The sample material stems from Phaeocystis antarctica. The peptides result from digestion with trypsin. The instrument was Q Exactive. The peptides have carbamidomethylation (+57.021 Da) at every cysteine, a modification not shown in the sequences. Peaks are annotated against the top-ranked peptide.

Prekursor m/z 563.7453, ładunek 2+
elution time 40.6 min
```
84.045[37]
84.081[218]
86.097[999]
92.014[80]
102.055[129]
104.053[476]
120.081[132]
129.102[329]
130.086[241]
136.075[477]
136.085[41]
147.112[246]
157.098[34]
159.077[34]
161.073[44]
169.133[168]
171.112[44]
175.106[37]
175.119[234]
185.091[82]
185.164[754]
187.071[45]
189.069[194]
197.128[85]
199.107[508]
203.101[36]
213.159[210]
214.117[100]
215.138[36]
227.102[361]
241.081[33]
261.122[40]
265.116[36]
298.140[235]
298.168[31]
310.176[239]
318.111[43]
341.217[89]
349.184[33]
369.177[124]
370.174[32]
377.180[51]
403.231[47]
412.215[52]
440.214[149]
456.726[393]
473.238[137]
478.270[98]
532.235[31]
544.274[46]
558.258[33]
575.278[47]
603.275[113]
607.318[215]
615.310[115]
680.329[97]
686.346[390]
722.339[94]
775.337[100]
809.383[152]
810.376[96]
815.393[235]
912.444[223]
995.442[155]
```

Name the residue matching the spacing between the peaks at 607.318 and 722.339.
The two peaks differ by 115.021; this matches aspartate (D), residue mass 115.027.

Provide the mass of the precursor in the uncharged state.
1125.476 Da = 2 × (m/z − 1.00728).

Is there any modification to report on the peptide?
No modification to report.

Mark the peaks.
- 175.119: y1 +R
- 403.231: y3 +LD
- 607.318: y5 +GF
- 722.339: y6 +D
- 809.383: y7 +S
- 995.442: y9 +GE
- 189.069: b2 +MG
- 318.111: b3 +E
- 161.073: a2
- 84.045: imm E-H2O
- 86.097: imm L/I
- 102.055: imm E
- 104.053: imm M
- 120.081: imm F

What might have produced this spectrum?
MGESDGFLDR
Posterior probability: 0.99